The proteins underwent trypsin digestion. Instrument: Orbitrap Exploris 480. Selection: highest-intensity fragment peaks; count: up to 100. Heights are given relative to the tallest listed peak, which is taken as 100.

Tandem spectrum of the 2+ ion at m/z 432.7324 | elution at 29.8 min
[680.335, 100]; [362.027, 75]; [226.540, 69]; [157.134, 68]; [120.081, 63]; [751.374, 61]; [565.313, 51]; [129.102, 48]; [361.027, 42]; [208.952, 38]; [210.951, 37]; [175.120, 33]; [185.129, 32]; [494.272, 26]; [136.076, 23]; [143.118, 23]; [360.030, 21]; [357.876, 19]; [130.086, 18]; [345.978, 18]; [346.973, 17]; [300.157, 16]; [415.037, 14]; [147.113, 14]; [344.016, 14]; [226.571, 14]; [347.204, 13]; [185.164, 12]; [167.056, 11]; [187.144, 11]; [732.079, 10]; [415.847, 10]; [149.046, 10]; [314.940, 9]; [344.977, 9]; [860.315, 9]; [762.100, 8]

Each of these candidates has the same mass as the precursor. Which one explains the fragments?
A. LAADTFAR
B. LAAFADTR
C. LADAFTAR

C = LADAFTAR.

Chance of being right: 99%
Peak labels: imm. F = 120.08 | a2 = 157.13 | y1 = 175.12 | b2 = 185.13 | b3 = 300.16 | y3 = 347.20 | y4 = 494.27 | y5 = 565.31 | y6 = 680.34 | y7 = 751.37